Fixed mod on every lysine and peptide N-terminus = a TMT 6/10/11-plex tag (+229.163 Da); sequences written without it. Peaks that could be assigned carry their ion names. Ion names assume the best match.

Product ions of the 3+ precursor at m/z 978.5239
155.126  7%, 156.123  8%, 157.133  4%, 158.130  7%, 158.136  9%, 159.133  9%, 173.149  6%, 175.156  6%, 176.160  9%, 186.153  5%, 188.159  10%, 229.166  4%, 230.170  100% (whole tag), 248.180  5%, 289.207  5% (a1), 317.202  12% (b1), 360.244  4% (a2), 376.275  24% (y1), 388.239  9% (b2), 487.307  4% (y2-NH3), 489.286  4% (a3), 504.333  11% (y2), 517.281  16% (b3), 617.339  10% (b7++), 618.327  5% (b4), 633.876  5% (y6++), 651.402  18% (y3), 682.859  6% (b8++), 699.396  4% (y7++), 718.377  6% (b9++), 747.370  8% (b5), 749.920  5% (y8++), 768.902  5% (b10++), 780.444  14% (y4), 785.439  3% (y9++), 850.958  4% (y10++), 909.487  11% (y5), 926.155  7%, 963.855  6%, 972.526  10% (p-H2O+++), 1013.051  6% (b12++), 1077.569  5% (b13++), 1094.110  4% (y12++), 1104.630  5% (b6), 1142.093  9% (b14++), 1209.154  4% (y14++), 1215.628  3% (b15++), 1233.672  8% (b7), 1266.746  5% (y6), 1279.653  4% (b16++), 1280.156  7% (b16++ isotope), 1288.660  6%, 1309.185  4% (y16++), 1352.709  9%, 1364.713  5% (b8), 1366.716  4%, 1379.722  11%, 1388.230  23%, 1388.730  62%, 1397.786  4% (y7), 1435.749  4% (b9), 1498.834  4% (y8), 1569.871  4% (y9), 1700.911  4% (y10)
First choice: SAETEKEMATMKEEFQK - 99%
Modified residues: only the fixed ones
Calculated mass: 2932.5697 Da
Neutral mass: 2932.550 Da
Stretches of unproven order: none

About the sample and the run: The sample analysed here came from Equus caballus. The study asks which muscle proteins and pathways underlie susceptibility to recurrent exertional rhabdomyolysis in Thoroughbred racehorses. Gluteus medius biopsies from race-trained mares taken after exercise were compared between healthy controls and RER-susceptible horses (between episodes) by TMT-labelled quantitative proteomics; dantrolene-treated susceptible horses were studied by RNA-seq. The single deposited run is a merged TMT11 multiplex containing all samples. The sample: strain: Thoroughbred; material: gluteus medius muscle; mixed groups: 5 RER-susceptible and 5 control horses in one TMT11 multiplex. Cleaved with trypsin. The mass spectrometer used for acquisition was Q Exactive HF.